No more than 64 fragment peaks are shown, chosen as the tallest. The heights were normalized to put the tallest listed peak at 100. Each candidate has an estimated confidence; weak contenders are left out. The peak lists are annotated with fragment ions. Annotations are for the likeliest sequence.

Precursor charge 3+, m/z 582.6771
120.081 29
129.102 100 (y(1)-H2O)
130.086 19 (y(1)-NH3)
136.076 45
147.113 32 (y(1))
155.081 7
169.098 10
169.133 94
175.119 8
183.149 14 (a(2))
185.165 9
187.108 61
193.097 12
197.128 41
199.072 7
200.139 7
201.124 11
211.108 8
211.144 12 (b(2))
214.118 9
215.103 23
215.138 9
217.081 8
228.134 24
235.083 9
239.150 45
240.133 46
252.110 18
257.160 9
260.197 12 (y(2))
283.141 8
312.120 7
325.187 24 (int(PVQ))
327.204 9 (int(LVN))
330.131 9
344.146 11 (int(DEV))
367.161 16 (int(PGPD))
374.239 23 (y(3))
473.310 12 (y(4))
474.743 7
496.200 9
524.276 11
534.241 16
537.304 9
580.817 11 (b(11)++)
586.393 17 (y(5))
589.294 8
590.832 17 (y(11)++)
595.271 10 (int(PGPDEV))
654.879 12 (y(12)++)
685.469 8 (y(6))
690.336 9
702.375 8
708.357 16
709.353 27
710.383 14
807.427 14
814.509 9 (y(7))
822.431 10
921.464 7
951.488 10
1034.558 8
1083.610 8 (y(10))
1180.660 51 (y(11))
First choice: IPVQKPGPDEVLVNIK
Confidence: very strong, 99%
Alternatives: none close
Modified residues: none
Calculated monoisotopic mass: 1745.0087 Da
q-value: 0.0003
Residues whose order the peaks leave open: I1-P2, V3-Q4, G7-D9

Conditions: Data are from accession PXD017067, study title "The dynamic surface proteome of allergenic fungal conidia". Sample conditions: organism: Alternaria alternata; material: resting conidia. Proteins were subjected to digestion with trypsin. Note that the instrument was Q Exactive.